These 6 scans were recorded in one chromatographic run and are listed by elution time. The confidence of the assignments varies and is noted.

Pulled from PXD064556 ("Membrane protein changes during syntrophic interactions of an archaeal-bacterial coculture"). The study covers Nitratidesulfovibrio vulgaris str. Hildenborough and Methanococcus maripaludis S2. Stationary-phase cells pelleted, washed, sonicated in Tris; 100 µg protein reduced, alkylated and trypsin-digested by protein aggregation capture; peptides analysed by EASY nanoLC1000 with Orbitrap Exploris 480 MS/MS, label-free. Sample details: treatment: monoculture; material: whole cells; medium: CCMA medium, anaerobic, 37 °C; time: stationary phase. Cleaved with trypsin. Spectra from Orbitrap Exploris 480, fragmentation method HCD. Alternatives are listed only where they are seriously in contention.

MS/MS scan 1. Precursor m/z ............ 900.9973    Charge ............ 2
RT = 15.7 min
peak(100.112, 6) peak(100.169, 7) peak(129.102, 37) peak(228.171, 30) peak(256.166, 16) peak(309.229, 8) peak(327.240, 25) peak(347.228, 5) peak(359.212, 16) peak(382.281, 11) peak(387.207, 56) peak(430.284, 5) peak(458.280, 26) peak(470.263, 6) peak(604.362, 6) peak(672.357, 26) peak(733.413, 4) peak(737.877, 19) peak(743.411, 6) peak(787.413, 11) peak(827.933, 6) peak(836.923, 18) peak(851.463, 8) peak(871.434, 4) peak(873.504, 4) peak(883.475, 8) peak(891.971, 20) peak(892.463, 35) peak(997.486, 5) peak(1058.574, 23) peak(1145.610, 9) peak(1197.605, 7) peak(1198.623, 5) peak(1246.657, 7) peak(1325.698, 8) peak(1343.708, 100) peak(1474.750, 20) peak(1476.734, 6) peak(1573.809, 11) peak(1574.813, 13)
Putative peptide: VKVMPTSPEVEKESLK
Chance of being right: 0.99
Fragment matches:
1343.708 y12
129.102 y1-H2O
228.171 b2
458.280 b4
672.357 y12++
327.240 b3
1058.574 y9
1474.750 y13
737.877 y13++
359.212 internal KVM
1574.813 y14 13C
1573.809 y14
787.413 y14++
1145.610 y10
851.463 y15++
309.229 b3-H2O
1325.698 b12
1246.657 y11
1197.605 b11
604.362 y5
827.933 b15++
743.411 b7
347.228 y3
430.284 a4
733.413 y6

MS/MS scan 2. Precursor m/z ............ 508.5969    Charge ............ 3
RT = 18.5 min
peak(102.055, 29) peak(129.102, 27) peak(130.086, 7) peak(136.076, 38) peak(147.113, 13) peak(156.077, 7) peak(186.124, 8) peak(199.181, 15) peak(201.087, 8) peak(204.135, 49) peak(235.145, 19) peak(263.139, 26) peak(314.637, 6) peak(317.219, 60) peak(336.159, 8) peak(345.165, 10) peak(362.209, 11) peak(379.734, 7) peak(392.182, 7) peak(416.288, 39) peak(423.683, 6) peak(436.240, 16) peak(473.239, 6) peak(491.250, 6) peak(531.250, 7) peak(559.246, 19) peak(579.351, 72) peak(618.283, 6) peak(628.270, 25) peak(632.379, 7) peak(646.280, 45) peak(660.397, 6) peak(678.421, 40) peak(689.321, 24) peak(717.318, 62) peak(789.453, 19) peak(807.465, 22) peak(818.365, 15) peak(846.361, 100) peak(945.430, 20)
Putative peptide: ASRDESAEVYVIGK
Chance of being right: 0.99
Fragment matches:
846.361 b8
579.351 y5
717.318 b7
317.219 y3
204.135 y2
646.280 b6
678.421 y6
416.288 y4
136.076 immonium Y
102.055 immonium E
129.102 y1-H2O
263.139 internal VY
628.270 b6-H2O
689.321 a7
807.465 y7
945.430 b9
789.453 y7-H2O
235.145 internal VY-CO
559.246 b5
818.365 a8
147.113 y1
362.209 internal VYV
186.124 y2-H2O
201.087 internal AE
531.250 a5
130.086 y1-NH3
392.182 internal EVY
491.250 internal EVYV
618.283 a6
314.637 b6-H2O++
423.683 b8++

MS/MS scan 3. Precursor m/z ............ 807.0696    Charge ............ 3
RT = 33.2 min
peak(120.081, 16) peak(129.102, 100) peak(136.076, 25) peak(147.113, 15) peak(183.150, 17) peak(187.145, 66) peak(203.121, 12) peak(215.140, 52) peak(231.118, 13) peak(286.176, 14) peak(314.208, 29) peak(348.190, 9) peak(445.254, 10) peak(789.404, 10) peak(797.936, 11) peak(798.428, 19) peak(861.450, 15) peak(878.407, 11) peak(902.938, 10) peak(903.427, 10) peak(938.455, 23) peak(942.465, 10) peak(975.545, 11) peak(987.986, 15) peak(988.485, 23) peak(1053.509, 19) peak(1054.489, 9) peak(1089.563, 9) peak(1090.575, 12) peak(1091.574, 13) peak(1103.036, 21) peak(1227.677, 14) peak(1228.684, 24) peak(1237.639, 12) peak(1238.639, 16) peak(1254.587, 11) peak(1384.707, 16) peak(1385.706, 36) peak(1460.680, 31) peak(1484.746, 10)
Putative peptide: TIVMVASEKPIEQDWMDEAVK
Chance of being right: 0.90
Fragment matches:
129.102 y1-H2O
187.145 a2
215.140 b2
1460.680 y12
314.208 b3
938.455 y16++
988.485 y17++ 13C
1103.036 y19++
1053.509 y18++
147.113 y1
987.986 y17++
878.407 y7
902.938 y15++
445.254 b4

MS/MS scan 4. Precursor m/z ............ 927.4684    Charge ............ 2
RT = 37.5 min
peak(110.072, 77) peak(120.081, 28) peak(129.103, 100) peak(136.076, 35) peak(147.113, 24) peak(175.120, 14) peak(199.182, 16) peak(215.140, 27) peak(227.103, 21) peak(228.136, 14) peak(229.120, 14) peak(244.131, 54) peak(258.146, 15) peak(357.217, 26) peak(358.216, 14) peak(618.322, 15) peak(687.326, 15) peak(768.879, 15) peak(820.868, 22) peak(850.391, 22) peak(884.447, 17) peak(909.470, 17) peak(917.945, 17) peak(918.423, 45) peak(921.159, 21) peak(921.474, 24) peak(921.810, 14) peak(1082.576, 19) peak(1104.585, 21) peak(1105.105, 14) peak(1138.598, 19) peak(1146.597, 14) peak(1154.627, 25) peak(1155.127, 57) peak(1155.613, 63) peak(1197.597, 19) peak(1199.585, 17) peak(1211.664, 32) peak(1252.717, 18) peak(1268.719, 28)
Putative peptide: FGLPEIAYISTESKQGN
Chance of being right: 0.60
Fragment matches:
136.076 immonium Y
120.081 immonium F
850.391 y8
1197.597 y11
768.879 y14++

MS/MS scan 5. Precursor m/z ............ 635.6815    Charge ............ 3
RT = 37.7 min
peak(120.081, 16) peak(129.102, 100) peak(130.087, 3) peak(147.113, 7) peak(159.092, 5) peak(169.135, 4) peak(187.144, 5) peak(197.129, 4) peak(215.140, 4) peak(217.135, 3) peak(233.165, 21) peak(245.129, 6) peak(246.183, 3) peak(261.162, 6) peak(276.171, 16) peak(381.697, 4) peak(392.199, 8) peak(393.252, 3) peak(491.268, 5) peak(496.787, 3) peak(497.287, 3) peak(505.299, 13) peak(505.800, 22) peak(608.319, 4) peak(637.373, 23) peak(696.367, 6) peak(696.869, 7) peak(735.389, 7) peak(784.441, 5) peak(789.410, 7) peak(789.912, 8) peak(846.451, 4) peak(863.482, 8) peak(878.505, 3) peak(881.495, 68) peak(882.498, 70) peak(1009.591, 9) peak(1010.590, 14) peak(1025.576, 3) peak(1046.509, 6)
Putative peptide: LTLWTENAIEKINGRF
Chance of being right: 0.90
Fragment matches:
120.081 immonium F
863.482 y7
789.912 y13++ 13C
696.869 y12++ 13C
789.410 y13++
696.367 y12++
159.092 immonium W
187.144 a2
197.129 b2-H2O
215.140 b2
846.451 y7-NH3
Looks chimeric with: LFKPFPFFVK, 2+, precursor 635.38. Ions: y1 147.113, y2 246.183, b2 261.162, y3 393.252, y5 637.373, y6 784.441, y7 881.495, y8 1009.591

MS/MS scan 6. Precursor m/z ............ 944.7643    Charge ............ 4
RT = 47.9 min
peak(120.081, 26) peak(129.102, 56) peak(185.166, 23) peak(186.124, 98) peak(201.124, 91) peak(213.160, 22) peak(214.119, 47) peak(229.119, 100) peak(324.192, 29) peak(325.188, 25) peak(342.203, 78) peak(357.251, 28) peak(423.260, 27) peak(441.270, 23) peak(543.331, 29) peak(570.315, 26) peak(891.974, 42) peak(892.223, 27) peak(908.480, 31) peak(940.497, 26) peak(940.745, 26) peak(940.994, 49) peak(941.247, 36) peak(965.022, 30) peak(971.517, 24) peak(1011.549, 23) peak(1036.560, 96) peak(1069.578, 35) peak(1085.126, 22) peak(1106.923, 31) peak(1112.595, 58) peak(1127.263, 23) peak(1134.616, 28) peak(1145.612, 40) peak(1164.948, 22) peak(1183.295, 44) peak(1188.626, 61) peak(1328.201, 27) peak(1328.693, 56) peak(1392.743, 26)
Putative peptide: EVLVEVPNIKWSDVGGLEDIKQDLKEAVEWPIK
Chance of being right: 0.90
Fragment matches:
229.119 b2
1036.560 y27+++
201.124 a2
342.203 b3
1112.595 y29+++
129.102 y1-H2O
1328.693 y23++ 13C
940.994 p-NH3++++ 13C2
214.119 internal VGG
1183.295 y31+++
1145.612 y30+++
941.247 p-NH3++++ 13C3
1069.578 y28+++
324.192 b3-H2O
543.331 y4
357.251 y3
1328.201 y23++
423.260 b4-H2O
940.745 p-NH3++++ 13C
570.315 b5
940.497 p-NH3++++
325.188 internal PNI
971.517 y8
441.270 b4
185.166 internal VL-CO
213.160 internal VL